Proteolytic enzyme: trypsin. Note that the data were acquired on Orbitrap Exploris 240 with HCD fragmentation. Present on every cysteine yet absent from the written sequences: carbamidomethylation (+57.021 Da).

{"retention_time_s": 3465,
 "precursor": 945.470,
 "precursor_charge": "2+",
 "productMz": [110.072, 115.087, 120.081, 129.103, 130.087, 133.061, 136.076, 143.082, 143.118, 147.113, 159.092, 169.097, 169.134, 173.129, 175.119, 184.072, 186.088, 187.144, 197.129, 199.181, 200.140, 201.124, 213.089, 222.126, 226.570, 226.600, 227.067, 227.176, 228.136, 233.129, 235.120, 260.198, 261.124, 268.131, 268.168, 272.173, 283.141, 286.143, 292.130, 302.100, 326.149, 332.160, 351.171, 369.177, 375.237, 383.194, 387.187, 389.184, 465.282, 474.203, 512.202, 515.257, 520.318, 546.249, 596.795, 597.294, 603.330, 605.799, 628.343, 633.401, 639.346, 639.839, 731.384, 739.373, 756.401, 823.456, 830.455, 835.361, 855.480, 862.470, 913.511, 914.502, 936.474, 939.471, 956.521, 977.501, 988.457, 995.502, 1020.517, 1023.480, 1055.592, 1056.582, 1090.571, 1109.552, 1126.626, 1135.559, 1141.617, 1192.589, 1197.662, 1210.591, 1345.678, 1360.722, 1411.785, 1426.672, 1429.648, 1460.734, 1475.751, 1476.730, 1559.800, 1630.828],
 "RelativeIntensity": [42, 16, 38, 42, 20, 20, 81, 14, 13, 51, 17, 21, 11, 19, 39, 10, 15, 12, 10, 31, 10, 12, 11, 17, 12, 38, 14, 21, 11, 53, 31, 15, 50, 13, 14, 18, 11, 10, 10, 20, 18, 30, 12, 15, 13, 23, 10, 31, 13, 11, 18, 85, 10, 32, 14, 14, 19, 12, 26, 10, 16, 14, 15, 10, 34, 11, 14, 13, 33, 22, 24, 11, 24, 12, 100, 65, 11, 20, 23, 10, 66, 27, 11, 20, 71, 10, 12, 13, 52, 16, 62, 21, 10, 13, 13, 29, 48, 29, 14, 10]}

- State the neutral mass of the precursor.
  It comes to 1888.925 Da, via (m/z − 1.00728) × 2.

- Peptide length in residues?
  18 residues long.

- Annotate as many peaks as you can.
  956.52 [y(9)]; 515.26 [y(5)]; 136.08 [Imm-Y]; 1126.63 [y(11)]; 1055.59 [y(10)]; 1197.66 [y(12)]; 1475.75 [y(14)]; 175.12 [y(1)]; 756.40 [y(7)]; 855.48 [y(8)]; 628.34 [y(6)]; 936.47 [p-H2O++]; 1360.72 [y(13)]; 302.10 [b(3)]; 512.20 [b(5)-H2O]; 268.17 [int. LPG]; 227.07 [b(2)-H2O]; 835.36 [b(8)]; 286.14 [int. DGI]; 739.37 [y(7)-NH3]

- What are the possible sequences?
  EDGIDYAAVTVQLPGGER, firm, 99%